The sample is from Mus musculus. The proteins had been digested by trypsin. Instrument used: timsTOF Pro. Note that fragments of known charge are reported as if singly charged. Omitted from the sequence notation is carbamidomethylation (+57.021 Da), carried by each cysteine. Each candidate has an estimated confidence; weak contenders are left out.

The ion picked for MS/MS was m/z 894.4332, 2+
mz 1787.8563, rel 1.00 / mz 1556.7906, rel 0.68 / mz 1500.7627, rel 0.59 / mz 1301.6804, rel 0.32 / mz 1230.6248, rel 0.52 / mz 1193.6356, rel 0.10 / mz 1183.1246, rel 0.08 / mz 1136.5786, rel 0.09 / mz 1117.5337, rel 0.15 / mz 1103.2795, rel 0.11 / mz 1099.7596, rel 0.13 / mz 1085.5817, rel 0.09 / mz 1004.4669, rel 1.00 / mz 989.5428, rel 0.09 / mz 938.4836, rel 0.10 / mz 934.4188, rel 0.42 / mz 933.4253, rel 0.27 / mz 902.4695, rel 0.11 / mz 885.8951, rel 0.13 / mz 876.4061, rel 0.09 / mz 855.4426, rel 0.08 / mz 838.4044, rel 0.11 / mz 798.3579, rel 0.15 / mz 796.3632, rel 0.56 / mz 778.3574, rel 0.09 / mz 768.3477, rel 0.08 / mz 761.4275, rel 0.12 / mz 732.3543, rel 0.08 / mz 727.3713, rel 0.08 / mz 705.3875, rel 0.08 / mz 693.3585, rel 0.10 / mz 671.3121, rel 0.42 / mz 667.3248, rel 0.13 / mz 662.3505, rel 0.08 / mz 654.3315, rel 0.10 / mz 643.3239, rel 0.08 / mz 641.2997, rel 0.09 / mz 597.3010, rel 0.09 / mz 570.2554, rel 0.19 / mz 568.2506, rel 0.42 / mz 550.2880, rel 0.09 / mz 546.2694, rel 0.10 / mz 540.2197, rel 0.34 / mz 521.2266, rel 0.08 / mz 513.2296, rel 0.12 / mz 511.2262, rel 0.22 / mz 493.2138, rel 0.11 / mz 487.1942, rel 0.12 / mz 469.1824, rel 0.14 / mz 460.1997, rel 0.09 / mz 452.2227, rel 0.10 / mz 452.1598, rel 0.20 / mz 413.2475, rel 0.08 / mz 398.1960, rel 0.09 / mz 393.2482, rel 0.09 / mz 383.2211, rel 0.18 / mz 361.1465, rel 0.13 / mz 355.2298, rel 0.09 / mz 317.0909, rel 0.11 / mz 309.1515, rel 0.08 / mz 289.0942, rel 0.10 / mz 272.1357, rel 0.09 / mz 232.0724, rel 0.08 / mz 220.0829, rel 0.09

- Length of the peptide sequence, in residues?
  Length: 17 residues.

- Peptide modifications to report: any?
  None to report.

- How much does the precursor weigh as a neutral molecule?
  Take the m/z, subtract 1.00728, multiply what remains by 2, and you get 1786.852 Da.

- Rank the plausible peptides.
  CAGPTALLAHEVGFGCK
Est. probability: 99%

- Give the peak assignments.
  parent 1787.8563, y9 1004.4669, y15 1556.7906, y7 796.3632, y11 1230.6248, y5 568.2506, b7 671.3121, b6-H2O 540.2197, y12 1301.6804, y8 933.4253, y4 511.2262, y10 1117.5337, b5-H2O 469.1824, y6 667.3248, b5 487.1942, y13-NH3 2+ 693.3585, b3 289.0942, y7-H2O 778.3574, b15-H2O 2+ 732.3543, a7 643.3239, b9 855.4426, b2 232.0724

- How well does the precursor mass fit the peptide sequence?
  The theoretical m/z is 894.4320, which gives an error of +1.3 ppm.

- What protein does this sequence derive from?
  Parkinson disease protein 7 homolog (Park7, Q99LX0), residues 106 to 122.